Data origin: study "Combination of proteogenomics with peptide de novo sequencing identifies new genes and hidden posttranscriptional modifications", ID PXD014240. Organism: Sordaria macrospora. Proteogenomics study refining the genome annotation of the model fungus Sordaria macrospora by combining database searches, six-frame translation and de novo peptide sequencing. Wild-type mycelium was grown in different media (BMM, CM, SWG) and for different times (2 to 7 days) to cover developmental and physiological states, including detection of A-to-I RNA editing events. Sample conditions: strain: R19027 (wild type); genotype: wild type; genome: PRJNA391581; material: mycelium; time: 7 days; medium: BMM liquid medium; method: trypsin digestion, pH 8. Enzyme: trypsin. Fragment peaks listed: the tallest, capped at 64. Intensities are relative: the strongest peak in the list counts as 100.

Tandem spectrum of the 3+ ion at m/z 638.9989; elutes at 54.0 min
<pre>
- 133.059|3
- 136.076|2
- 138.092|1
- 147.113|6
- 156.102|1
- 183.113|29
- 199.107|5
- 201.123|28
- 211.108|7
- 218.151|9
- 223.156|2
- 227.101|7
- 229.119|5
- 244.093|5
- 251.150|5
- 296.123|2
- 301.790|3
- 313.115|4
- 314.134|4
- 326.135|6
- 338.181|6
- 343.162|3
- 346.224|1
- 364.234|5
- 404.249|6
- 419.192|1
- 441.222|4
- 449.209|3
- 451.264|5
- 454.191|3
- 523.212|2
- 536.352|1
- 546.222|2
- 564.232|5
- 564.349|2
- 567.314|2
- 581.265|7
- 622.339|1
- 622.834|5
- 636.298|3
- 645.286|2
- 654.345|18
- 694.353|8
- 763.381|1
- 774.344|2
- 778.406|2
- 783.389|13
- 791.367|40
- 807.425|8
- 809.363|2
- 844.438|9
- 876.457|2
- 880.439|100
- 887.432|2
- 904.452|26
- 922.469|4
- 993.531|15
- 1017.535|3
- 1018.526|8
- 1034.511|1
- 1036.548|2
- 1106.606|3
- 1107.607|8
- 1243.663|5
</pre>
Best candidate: EVDQSIHLLPESYSVAK
Probability correct: 99%
Modifications: none
Theoretical neutral mass: 1913.9735 Da
Precursor mass error: +0.7 ppm
Intensity explained: 75%
Bonds covered: 11 of 16
Stretches of unproven order: E1-V2, D3-I6, S14-V15
Assignments: y1 147.113 | y2 218.151 | y4 404.249 | y5 567.314 | y6 654.345 | y7 783.389 | y8 880.439 | y9 993.531 | y10 1106.606 | y11 1243.663 | y11^2+ 622.339 | b2 229.119 | b8 922.469 | b2-H2O 211.108 | b3-H2O 326.135 | b4-H2O 454.191 | b7-H2O 791.367 | b8-H2O 904.452 | b9-H2O 1017.535 | b9-NH3 1018.526 | a2 201.123 | int PE-CO 199.107 | int IH-CO 223.156 | int PE 227.101 | int DQ 244.093 | int IH 251.150 | int PES-H2O 296.123 | int PES 314.134 | int SIH 338.181 | int VDQ 343.162 | int IHL 364.234 | int SIHL 451.264 | int PESYS 564.232 | immonium Y 136.076